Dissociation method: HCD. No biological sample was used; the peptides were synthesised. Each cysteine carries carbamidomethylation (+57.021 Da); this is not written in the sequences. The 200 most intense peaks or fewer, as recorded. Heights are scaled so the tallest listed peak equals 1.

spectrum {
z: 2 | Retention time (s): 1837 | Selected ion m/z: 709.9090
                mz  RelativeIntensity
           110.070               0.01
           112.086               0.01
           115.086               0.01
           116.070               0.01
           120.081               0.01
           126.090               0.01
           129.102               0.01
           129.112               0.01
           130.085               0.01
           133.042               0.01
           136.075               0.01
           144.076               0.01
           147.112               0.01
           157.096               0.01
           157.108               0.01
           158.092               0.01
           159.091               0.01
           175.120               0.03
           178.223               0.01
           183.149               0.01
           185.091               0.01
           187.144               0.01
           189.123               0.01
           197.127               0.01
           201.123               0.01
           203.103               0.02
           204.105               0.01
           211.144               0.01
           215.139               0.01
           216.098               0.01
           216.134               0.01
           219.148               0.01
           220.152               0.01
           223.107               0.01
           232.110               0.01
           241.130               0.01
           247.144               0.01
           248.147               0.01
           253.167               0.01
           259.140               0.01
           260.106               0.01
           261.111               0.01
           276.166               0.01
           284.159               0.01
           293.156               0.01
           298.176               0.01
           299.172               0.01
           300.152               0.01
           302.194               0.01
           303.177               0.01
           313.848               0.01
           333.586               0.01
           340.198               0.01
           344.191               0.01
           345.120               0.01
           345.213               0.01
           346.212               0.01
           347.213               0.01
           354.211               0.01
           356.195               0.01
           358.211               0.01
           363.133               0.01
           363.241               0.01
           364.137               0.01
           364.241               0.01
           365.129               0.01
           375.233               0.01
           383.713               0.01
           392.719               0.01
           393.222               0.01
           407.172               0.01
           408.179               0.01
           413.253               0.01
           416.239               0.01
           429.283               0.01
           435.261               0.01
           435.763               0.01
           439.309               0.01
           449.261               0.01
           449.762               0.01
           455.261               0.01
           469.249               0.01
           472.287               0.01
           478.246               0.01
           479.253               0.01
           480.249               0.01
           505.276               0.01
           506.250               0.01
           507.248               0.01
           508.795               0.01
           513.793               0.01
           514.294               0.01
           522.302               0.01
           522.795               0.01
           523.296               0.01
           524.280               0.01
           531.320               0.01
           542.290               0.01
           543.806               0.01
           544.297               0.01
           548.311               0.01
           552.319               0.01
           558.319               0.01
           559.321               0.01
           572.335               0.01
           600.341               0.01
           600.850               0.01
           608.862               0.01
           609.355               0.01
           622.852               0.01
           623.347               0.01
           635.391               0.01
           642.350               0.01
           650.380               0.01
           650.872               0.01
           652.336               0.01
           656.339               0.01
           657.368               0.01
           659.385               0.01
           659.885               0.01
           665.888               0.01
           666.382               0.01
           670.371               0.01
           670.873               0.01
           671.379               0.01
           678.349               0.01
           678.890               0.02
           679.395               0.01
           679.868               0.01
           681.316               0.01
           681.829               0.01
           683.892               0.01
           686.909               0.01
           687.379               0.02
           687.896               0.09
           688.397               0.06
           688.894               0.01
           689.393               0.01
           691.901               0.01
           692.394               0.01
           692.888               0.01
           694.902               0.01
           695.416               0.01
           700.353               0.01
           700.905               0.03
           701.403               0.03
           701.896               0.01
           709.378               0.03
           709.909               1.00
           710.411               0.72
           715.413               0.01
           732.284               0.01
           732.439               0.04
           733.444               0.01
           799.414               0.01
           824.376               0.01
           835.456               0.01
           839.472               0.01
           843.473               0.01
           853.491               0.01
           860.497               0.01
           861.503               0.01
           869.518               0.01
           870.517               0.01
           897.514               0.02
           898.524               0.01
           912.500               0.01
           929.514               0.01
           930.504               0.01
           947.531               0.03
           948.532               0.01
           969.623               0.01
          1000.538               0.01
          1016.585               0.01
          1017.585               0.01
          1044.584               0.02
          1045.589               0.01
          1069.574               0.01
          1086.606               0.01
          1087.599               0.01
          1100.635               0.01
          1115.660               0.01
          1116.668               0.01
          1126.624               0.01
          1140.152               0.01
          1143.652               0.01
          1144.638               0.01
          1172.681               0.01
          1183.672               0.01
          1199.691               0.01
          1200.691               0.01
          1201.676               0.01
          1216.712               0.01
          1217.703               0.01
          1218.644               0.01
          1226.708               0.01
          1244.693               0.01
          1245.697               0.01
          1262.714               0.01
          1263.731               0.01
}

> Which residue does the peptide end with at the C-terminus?
Arginine (R)

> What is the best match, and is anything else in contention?
TTIRSQPLFVTR
ID confidence: 0.99

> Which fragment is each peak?
709.909,p^2
710.411,p^2 iso1
732.439,y6
701.403,p-H2O^2 iso1
175.120,y1
947.531,y8
700.905,p-H2O^2
203.103,b2
1044.584,b9
687.379,b6
897.514,b8
1086.606,y9-NH3
259.140,y2-NH3
948.532,y8 iso1
120.081,imm F
1045.589,b9 iso1
247.144,int FV
472.287,b4
1199.691,y10-NH3
392.719,b7^2
733.444,y6 iso1
1244.693,b11
1200.691,y10-NH3 iso1
358.211,y3-NH3
860.497,y7
449.261,b8^2
1115.660,a10
276.166,y2
1143.652,b10
898.524,b8 iso1
869.518,a8
298.176,b3-H2O
1216.712,y10
1245.697,b11 iso1
523.296,b9^2 iso1
608.862,y10^2
522.302,y4
659.385,y11^2
1016.585,a9
158.092,y1-NH3
522.795,b9^2
455.261,b4-NH3
204.105,b2 iso1
185.091,b2-H2O
219.148,int FV-CO
112.086,imm R-NH3
552.319,y9^2
375.233,y3
861.503,y7 iso1
187.144,int TI-CO
543.806,y9-NH3^2
505.276,y4-NH3
542.290,b5-NH3
1116.668,a10 iso1
344.191,b6^2
559.321,b5
201.123,int VT
659.885,y11^2 iso1
843.473,y7-NH3
715.413,y6-NH3
930.504,y8-NH3
211.144,int PL
393.222,b7^2 iso1
215.139,int TI
650.380,y11-H2O^2
650.872,y11-NH3^2
183.149,int PL-CO
1017.585,a9 iso1
635.391,y5
383.713,b7-H2O^2
572.335,b10^2
622.852,b11^2
216.098,int SQ
929.514,y8-H2O
220.152,int FV-CO iso1
157.108,y1-H2O
197.127,int TI-H2O
531.320,a5
449.762,b8^2 iso1
870.517,a8 iso1
129.112,imm R
1126.624,b10-NH3
513.793,b9-H2O^2
469.249,int RSQP

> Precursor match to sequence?
The m/z calculates to 709.9094, so the error is -0.5 ppm.